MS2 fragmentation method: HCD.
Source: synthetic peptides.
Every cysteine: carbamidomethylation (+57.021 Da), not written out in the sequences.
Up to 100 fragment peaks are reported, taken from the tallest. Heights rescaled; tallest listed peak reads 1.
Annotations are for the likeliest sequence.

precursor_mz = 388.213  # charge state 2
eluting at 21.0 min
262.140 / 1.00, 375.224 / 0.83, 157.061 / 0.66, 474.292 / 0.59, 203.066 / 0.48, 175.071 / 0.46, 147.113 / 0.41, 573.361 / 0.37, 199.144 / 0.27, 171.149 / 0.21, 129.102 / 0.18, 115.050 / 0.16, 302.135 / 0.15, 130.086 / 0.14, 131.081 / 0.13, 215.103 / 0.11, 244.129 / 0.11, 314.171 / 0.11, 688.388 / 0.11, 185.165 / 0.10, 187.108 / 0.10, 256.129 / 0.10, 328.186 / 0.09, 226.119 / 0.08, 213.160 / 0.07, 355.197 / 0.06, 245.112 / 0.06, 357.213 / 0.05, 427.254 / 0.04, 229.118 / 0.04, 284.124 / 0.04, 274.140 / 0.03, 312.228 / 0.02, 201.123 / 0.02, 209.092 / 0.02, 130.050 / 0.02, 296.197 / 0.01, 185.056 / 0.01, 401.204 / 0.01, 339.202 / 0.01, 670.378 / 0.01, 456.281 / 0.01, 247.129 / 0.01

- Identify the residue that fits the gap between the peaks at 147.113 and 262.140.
  With a residue mass of 115.027, aspartate (D) matches the gap of 115.027.

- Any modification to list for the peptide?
  Modifications to report: none.

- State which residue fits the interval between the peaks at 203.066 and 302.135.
  Observed 99.069, residue mass 99.068, matched to valine (V).

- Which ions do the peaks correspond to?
  147.113 is y1 +K | 262.140 is y2 +D | 375.224 is y3 +L | 474.292 is y4 +V | 573.361 is y5 +V | 688.388 is y6 +D | 203.066 is b2 +SD | 302.135 is b3 +V | 401.204 is b4 +V | 129.102 is y1-H2O | 130.086 is y1-NH3 | 244.129 is y2-H2O | 245.112 is y2-NH3 | 357.213 is y3-H2O | 456.281 is y4-H2O | 670.378 is y6-H2O | 185.056 is b2-H2O | 284.124 is b3-H2O | 175.071 is a2 | 274.140 is a3 | 171.149 is int. VV-CO | 185.165 is int. VL-CO | 187.108 is int. DV-CO | 199.144 is int. VV | 201.123 is int. LD-CO | 213.160 is int. VL | 215.103 is int. DV | 229.118 is int. LD | 312.228 is int. VVL | 314.171 is int. DVV | 328.186 is int. VLD | 427.254 is int. DVVL

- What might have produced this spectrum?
  SDVVLDK
Estimated probability: 99%

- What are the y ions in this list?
  y1, y2, y3, y4, y5 and y6.

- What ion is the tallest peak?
  The signal at m/z 262.140 corresponds to y2, namely the last 2 residues (DK), charge 1+.

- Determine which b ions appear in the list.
  b2, b3 and b4.